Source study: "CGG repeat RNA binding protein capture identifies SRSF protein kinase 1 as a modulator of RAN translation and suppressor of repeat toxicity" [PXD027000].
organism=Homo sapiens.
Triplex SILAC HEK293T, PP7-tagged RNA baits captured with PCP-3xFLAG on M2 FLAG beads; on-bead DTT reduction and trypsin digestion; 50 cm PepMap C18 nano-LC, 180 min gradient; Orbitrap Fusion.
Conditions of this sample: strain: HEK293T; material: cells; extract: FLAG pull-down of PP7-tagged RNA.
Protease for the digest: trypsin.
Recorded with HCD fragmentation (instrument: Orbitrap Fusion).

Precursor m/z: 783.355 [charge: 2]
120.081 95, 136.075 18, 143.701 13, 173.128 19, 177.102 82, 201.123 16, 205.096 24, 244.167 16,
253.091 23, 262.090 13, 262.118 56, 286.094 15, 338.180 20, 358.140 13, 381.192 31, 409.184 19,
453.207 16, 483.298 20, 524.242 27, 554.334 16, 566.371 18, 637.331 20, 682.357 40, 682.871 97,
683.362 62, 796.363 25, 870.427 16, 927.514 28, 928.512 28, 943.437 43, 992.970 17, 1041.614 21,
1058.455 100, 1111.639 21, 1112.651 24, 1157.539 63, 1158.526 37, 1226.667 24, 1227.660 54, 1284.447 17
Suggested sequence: GFGFVDFNSEEDAK[Label:2H(4)] (90%)
PTMs: a SILAC label on K14
Monoisotopic mass: 1564.6984 Da
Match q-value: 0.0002
Source protein: Nucleolin (NCL, P19338)
Protein positions: 611-624
Measured neutral mass: 1564.695 Da
Residues whose order the peaks leave open: G1-F2, N8-K14
Fragment annotation: 796.36 is y7; 943.44 is y8; 1058.46 is y9; 1157.54 is y10; 205.10 is b2; 262.12 is b3; 409.18 is b4; 177.10 is a2; 381.19 is a4; 120.08 is Imm-F